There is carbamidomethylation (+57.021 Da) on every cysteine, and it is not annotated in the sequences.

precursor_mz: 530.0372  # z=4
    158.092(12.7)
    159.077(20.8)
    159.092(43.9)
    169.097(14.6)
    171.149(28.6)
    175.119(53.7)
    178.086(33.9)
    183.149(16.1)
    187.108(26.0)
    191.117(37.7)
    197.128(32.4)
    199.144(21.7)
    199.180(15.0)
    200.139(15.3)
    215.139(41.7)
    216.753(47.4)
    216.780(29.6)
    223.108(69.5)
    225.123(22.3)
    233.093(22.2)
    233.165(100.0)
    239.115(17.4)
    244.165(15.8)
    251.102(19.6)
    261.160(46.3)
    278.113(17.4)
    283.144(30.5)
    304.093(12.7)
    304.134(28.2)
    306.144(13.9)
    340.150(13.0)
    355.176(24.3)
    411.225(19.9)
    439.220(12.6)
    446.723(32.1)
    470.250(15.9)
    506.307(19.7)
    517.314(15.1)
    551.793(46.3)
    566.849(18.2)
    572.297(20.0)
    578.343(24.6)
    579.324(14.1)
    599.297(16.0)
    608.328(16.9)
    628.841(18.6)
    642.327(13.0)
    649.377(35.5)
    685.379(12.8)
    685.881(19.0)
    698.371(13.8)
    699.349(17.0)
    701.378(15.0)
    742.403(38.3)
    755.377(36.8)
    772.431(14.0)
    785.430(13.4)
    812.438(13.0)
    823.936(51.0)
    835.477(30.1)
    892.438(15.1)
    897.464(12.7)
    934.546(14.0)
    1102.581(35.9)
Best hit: LFLSSPAWLPLHGVEHSAR, 99%
Modified residues: none | Precursor error: -1.0 ppm | Bond coverage: 11 of 18 | From protein: SKI2 subunit of superkiller complex (SKIC2, A0ABI0P467) | Precursor neutral mass: 2116.120 Da | Order not fixed by the main ion series: L1-F2, L3-S5, P6-A7, P10-L11, H16-A18
Peak labels:
158.09 y1-NH3
159.09 immonium W
175.12 y1
233.17 a2
261.16 b2
355.18 PAW internal
446.72 y8(2+)
470.25 y4
551.79 y10(2+)
599.30 y5
608.33 y11(2+)
698.37 y6
701.38 y12(2+)
755.38 y7
785.43 y14(2+)
892.44 y8
1102.58 y10

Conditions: The sample was prepared from Bos taurus. The proteins were cleaved with trypsin. Precursors were fragmented using HCD; instrument: Q Exactive HF.